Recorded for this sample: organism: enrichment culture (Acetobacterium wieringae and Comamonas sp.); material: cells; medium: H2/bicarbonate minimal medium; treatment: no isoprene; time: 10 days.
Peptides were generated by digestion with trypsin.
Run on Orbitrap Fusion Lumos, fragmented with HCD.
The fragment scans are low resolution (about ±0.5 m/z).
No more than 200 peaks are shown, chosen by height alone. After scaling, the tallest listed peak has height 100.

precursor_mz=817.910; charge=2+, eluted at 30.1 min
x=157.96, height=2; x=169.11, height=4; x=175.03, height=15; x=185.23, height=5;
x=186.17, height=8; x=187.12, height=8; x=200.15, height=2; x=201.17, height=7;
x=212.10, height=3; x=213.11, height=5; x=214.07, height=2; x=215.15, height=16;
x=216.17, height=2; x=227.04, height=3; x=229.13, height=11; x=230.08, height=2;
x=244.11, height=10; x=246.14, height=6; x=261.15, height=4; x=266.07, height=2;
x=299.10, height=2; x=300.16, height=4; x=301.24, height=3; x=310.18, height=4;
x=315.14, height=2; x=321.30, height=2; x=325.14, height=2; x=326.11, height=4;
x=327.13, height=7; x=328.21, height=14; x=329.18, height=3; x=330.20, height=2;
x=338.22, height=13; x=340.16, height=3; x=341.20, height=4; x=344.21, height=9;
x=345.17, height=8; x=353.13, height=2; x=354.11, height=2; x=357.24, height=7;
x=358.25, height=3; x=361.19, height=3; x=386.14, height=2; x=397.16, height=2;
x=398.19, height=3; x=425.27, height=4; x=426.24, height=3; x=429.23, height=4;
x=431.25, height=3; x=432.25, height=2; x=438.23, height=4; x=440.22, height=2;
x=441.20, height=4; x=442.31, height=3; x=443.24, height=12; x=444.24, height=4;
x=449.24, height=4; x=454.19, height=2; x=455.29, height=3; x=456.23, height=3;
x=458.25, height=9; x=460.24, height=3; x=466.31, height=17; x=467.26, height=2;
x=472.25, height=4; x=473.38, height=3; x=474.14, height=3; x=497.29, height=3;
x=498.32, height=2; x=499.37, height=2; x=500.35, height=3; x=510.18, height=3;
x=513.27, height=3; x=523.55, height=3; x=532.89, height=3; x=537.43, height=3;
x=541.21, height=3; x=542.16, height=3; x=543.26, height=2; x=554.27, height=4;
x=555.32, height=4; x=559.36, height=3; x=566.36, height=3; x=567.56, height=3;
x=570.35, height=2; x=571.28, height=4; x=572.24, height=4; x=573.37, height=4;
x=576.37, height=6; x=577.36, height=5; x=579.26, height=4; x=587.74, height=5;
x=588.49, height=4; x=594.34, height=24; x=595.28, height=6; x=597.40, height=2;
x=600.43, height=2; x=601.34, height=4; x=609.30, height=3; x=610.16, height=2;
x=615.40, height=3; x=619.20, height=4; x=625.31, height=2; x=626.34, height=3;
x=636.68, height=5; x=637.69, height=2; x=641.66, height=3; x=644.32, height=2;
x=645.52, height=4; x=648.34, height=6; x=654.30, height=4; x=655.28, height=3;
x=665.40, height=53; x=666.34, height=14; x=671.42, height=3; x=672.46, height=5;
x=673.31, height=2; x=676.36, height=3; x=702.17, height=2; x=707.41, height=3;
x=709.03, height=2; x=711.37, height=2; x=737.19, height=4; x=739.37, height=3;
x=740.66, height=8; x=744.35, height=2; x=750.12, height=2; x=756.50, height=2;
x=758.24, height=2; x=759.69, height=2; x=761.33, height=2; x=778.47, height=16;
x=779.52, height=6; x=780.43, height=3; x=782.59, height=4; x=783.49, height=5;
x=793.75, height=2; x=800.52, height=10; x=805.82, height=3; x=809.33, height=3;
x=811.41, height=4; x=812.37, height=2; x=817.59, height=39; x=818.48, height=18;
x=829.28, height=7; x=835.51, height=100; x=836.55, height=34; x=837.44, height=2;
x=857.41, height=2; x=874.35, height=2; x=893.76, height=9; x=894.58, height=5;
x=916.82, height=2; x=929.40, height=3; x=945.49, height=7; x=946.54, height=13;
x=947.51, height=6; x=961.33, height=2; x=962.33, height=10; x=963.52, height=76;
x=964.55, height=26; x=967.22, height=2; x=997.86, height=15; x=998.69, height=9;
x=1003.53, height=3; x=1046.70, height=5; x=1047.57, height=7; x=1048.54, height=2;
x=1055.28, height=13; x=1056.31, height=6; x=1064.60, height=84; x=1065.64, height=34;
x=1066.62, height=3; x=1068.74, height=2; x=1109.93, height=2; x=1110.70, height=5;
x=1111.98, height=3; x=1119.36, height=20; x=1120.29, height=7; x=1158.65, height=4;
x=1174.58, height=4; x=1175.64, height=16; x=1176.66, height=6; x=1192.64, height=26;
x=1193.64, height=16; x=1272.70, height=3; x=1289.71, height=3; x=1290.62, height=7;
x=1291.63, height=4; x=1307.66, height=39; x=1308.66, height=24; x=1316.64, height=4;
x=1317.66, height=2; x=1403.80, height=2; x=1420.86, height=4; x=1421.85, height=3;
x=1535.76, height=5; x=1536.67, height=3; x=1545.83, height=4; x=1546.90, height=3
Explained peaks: 175.03 is y1 +R, 338.22 is y2 +Y, 466.31 is y3 +Q, 594.34 is y4 +Q, 665.40 is y5 +A, 778.47 is y6 +L, 835.51 is y7 +G, 963.52 is y8 +Q, 1064.60 is y9 +T, 1192.64 is y10 +Q, 1307.66 is y11 +D, 1535.76 is y13 +DI, 215.15 is b2 +VD, 328.21 is b3 +I, 443.24 is b4 +D, 571.28 is b5 +Q, 800.52 is b7 +TQ, 857.41 is b8 +G, 449.24 is y3-NH3, 576.37 is y4-H2O, 648.34 is y5-NH3, 946.54 is y8-NH3, 1047.57 is y9-NH3, 1174.58 is y10-H2O, 1175.64 is y10-NH3, 1289.71 is y11-H2O, 1290.62 is y11-NH3, 310.18 is b3-H2O, 425.27 is b4-H2O, 554.27 is b5-NH3, 644.32 is a6, 444.24 is b4 iso1, 467.26 is y3 iso1, 595.28 is y4 iso1, 666.34 is y5 iso1, 779.52 is y6 iso1, 836.55 is y7 iso1, 947.51 is y8-NH3 iso1, 964.55 is y8 iso1, 1048.54 is y9-NH3 iso1, 1065.64 is y9 iso1, 1176.66 is y10-NH3 iso1, 1193.64 is y10 iso1, 1291.63 is y11-NH3 iso1, 1308.66 is y11 iso1, 1536.67 is y13 iso1
Likeliest peptide: VDIDQTQGLAQQYR
Probability: 0.99
Could also be: nothing close
Mods: none | Chemical formula: C69H111N21O25 | Calculated monoisotopic mass: 1633.8060 Da | Cleavages seen: 13 of 13 | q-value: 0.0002 | Observed mass: 1633.805 Da | Stretches of unproven order: none